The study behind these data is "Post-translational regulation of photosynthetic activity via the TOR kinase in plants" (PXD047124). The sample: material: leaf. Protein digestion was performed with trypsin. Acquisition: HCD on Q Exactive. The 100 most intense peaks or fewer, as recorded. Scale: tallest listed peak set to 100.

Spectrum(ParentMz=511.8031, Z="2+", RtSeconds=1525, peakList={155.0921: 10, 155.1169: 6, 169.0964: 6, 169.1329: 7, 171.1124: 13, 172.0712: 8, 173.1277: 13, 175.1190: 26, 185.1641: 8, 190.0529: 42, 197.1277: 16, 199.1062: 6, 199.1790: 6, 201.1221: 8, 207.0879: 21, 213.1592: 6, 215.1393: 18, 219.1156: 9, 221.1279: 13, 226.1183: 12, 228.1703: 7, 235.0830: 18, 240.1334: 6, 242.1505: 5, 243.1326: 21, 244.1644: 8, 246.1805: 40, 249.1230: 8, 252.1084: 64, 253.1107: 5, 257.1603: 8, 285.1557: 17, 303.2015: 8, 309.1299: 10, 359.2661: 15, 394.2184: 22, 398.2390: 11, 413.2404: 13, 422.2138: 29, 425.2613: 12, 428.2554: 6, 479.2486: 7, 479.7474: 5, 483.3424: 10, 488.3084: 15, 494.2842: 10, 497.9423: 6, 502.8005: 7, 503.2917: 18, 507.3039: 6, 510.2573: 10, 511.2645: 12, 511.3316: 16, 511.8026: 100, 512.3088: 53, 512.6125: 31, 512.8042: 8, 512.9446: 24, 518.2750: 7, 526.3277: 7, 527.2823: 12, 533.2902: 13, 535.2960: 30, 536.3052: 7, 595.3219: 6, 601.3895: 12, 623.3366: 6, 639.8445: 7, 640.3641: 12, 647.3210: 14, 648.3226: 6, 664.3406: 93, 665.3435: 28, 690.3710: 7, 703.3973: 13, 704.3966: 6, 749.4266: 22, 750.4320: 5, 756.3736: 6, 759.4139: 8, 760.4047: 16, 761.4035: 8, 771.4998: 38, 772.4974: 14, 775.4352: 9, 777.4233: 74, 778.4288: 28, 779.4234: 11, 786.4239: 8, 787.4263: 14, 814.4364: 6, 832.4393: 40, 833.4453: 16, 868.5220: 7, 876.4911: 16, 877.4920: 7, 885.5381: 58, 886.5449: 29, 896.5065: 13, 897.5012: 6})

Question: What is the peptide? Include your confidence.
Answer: HNLVAELVK
Confidence in the match: confident, 98%

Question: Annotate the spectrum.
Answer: 246.1805 is y2, 359.2661 is y3, 488.3084 is y4, 771.4998 is y7, 885.5381 is y8, 252.1084 is b2, 535.2960 is b5, 664.3406 is b6, 777.4233 is b7, 876.4911 is b8, 228.1703 is y2-H2O, 235.0830 is b2-NH3, 518.2750 is b5-NH3, 759.4139 is b7-H2O, 507.3039 is a5, 749.4266 is a7, 502.8005 is precursor-H2O 2+, 503.2917 is precursor-NH3 2+, 511.8026 is precursor 2+, 171.1124 is internal VA, 185.1641 is internal LV-CO, 213.1592 is internal LV, 215.1393 is internal EL-CO, 243.1326 is internal EL, 398.2390 is internal NLVA, 413.2404 is internal LVAE, 253.1107 is b2 isotope, 512.3088 is precursor 2+ isotope, 665.3435 is b6 isotope, 750.4320 is a7 isotope, 772.4974 is y7 isotope, 778.4288 is b7 isotope, 877.4920 is b8 isotope, 886.5449 is y8 isotope